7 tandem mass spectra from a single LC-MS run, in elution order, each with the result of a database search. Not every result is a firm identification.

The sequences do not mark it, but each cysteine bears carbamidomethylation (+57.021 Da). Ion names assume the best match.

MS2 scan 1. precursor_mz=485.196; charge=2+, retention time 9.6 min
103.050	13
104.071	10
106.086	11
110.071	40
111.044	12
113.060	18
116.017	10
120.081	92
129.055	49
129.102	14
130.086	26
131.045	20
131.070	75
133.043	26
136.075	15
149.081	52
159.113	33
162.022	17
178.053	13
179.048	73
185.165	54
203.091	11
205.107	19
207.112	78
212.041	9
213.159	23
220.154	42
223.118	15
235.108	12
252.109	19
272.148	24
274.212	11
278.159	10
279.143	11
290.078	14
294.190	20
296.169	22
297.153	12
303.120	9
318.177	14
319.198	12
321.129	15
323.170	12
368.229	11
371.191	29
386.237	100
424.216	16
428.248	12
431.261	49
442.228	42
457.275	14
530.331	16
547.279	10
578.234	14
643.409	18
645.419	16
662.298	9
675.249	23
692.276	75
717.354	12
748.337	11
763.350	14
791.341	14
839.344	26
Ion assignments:
179.048  y1 +C
578.234  y4 +RNE
692.276  y5 +N
839.344  y6 +F
131.045  b1 +(+43.01)-S
662.298  b5
791.341  b6 +E
290.078  y2-H2O
675.249  y5-NH3
103.050  a1
763.350  a6
120.081  imm. F
133.043  imm. C(cam)
Suggested sequence: (+43.01)-SFNRNEC 85%

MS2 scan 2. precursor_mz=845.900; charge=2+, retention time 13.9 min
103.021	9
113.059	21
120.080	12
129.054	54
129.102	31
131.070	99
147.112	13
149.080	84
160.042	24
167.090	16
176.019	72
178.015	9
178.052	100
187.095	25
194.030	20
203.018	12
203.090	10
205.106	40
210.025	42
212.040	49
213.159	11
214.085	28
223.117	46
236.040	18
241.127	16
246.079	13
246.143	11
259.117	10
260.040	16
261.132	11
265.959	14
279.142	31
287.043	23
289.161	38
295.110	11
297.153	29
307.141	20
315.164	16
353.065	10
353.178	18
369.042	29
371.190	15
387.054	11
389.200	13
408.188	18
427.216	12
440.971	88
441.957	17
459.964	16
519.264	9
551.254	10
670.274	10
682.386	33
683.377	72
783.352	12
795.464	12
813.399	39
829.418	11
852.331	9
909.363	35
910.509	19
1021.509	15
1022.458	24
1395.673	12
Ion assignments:
147.112  y1 +K
307.141  y2 +C
408.188  y3 +T
1021.509  y9
1395.673  y13
295.110  b2 +FM(+15.99)
129.102  y1-H2O
813.399  p-CH4SO 2+
120.080  imm. F
Suggested sequence: FM(+15.99)STSVGDRVSVTCK via the M+1 peak 50%

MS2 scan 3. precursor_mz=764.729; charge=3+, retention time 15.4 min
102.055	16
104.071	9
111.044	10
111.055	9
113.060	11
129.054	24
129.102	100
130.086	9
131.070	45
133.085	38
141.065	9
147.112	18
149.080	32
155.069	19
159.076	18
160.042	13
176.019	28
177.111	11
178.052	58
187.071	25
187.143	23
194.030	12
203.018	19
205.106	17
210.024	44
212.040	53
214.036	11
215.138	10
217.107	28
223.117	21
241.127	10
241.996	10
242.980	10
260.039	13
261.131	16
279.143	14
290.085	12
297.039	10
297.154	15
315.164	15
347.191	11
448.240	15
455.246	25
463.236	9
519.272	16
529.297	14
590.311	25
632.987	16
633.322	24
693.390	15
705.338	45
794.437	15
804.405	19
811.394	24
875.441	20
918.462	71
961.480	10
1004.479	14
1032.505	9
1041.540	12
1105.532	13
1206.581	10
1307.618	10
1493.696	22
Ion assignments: nothing assigned
Suggested sequence: unidentified

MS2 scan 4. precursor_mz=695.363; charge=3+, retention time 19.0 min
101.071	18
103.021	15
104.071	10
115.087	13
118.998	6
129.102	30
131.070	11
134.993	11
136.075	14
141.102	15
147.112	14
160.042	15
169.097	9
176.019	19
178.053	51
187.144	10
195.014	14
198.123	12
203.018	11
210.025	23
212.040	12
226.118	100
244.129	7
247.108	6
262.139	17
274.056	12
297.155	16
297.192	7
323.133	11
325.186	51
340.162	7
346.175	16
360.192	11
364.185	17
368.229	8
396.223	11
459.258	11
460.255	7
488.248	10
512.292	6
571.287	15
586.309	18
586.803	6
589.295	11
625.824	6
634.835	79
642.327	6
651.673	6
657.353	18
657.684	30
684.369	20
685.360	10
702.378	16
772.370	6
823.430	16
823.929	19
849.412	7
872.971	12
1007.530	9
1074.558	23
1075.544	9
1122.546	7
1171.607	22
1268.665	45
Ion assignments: nothing assigned
Suggested sequence: no peptide assigned

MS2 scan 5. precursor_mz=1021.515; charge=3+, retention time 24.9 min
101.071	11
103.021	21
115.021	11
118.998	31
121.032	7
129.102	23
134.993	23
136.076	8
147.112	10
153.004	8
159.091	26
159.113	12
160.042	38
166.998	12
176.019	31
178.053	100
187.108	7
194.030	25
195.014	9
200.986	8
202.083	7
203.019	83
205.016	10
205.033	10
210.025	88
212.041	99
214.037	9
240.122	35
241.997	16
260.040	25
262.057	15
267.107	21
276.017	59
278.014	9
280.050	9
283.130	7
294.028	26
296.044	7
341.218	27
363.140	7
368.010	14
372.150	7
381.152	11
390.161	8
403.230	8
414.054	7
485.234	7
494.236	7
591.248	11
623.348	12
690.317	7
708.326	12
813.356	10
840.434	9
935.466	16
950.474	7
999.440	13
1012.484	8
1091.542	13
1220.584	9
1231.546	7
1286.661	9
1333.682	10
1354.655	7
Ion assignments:
147.112  y1 +K
341.218  y3 +PP
623.348  y6 +PGQ
390.161  b4
1220.584  b21 2+
129.102  y1-H2O
372.150  b4-H2O
485.234  b5-H2O
101.071  imm. Q
136.076  imm. Y
159.091  imm. W
Suggested sequence: SSQSLLNSGNQKN(+0.98)YLAWYQQKPGQPPK 15%; alternatively SSQSLLN(+0.98)SGNQKNYLAWYQQKPGQPPK 10%; alternatively SSQSLLNSGN(+0.98)QKNYLAWYQQKPGQPPK 10%
Localization is not certain.

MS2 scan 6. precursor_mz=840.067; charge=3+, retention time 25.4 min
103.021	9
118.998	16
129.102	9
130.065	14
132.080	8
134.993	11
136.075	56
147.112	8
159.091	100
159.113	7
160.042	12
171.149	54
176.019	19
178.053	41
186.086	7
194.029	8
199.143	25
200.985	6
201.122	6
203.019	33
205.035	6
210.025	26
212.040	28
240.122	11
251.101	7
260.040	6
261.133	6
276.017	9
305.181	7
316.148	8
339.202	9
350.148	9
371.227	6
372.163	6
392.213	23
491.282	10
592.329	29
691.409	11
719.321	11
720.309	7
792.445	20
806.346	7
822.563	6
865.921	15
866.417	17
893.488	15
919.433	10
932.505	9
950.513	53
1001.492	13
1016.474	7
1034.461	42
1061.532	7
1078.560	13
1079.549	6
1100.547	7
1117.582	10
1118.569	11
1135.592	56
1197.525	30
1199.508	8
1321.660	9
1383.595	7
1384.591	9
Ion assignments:
147.112  y1 +K
305.181  y3 +SA
392.213  y4 +S
491.282  y5 +V
592.329  y6 +T
792.445  y8 +TV
893.488  y9 +T
950.513  y10 +G
1078.560  y12 +GA
129.102  y1-H2O
201.122  y2-NH3
932.505  y10-H2O
186.086  GAG internal
372.163  WGAG internal
136.075  imm. Y
159.091  imm. W
Suggested sequence: NYGSSYGYFDVWGAGTTVTVSSAK via the M+1 peak 85%; alternatively N(+0.98)YGSSYGYFDVWGAGTTVTVSSAK 5%
Deamidation and a 13C precursor both add about 1 Da.

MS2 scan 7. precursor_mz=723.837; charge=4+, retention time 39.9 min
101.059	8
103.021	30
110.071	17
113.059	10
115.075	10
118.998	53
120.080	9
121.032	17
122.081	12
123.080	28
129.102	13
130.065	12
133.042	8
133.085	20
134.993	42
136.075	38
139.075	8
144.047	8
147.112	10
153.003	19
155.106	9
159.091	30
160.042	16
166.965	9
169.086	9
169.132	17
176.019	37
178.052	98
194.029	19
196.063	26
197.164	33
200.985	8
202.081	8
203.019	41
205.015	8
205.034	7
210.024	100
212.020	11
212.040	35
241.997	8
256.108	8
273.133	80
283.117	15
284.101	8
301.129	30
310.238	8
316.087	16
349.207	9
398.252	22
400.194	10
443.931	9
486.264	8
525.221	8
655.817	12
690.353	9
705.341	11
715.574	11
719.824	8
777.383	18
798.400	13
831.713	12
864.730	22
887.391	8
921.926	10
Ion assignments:
147.112  y1 +K
349.207  y3 +TT
486.264  y4 +H
655.817  y11 2+
705.341  y12 2+ +V
798.400  y14 2+ +SV
921.926  y16 2+ +SC
831.713  y21 3+
864.730  y22 3+ +V
301.129  b2 +NW
400.194  b3 +V
887.391  b7
129.102  y1-H2O
283.117  b2-H2O
284.101  b2-NH3
273.133  a2
110.071  imm. H
133.042  imm. C(cam)
136.075  imm. Y
159.091  imm. W
Suggested sequence: NWVERN(+0.98)SYSCSVVHEGLHNHHTTK 75%; alternatively NWVER(+0.98)NSYSCSVVHEGLHNHHTTK 5%
Localization is not certain.

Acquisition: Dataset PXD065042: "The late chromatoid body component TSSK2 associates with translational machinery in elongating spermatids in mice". Sample from Mus musculus. For digestion, trypsin was used. Fragment spectra were generated by HCD and measured on Q Exactive HF.